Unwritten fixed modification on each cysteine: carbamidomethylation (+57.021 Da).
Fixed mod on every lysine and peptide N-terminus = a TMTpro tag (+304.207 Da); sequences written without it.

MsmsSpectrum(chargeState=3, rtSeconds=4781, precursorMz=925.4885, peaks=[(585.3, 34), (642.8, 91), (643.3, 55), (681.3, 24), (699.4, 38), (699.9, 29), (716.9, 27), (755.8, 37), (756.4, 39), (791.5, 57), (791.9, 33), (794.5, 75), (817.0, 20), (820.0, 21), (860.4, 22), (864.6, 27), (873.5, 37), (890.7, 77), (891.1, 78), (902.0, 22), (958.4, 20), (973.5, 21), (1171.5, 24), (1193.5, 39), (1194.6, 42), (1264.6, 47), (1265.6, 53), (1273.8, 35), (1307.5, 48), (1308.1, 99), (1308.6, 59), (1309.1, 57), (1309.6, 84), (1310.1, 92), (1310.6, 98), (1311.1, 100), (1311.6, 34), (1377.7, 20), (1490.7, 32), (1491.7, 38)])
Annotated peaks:
642.8 b6^2+
791.5 b9^2+
1264.6 y11
1193.5 y10
699.4 b7^2+
755.8 b8^2+
585.3 b5^2+
1490.7 y13
1171.5 y18^2+
902.0 b11^2+
860.4 y7
820.0 b10^2+
973.5 y8
1377.7 y12
958.4 b12^2+
Assignment: ETSKDDILAGYINTSYYGR
Match confidence: almost certain
Runners-up: none in contention
Formula: C111[13C]14H194N26[15N]4O40
From protein: Multimodular transpeptidase-transglycosylase (KY5_5163, A0A291QEN7)
Location: 180-198
Organism: Streptomyces formicae
Neutral mass: 2773.444 Da
Order not shown by the fragments: T2-D5, N13-R19

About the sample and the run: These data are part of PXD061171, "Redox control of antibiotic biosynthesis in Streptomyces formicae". Organism: Streptomyces formicae. Experimental condition: material: whole-cell biomass; medium: SFM agar; time: 5 days growth. Digestion of the proteins employed trypsin. Measured on Orbitrap Eclipse (CID). Fragment m/z values are accurate only to about 0.5.